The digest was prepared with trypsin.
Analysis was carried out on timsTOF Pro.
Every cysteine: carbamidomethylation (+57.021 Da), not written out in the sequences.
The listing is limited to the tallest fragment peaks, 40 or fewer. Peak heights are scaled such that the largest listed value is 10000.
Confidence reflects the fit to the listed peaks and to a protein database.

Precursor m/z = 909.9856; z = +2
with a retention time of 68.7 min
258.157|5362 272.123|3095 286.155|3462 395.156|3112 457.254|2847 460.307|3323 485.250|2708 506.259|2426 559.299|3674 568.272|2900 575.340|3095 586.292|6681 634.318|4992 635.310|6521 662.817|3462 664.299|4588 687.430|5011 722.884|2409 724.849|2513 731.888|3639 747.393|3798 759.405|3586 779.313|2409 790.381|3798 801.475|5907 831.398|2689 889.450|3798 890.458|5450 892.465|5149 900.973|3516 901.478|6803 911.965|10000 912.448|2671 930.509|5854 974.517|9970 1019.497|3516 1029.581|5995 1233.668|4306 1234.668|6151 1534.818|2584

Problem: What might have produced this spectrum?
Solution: WVAQTGFVENINSILK, probability 99%

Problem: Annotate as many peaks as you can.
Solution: a(2) 258.157, b(2) 286.155, y(8)-NH3^2 457.254, y(4) 460.307, b(4) 485.250, b(5) 586.292, y(6) 687.430, y(13)-H2O^2 722.884, y(13)^2 731.888, b(7) 790.381, y(7) 801.475, b(8) 889.450, precursor-H2O^2 900.973, precursor-NH3^2 901.478, y(8) 930.509, y(9) 1029.581, y(11) 1233.668, y(11)+i 1234.668

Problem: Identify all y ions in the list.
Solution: y4, y6, y7, y8, y9, y11 and y13.

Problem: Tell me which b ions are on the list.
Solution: b2, b4, b5, b7 and b8.

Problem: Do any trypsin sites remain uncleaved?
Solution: None were missed.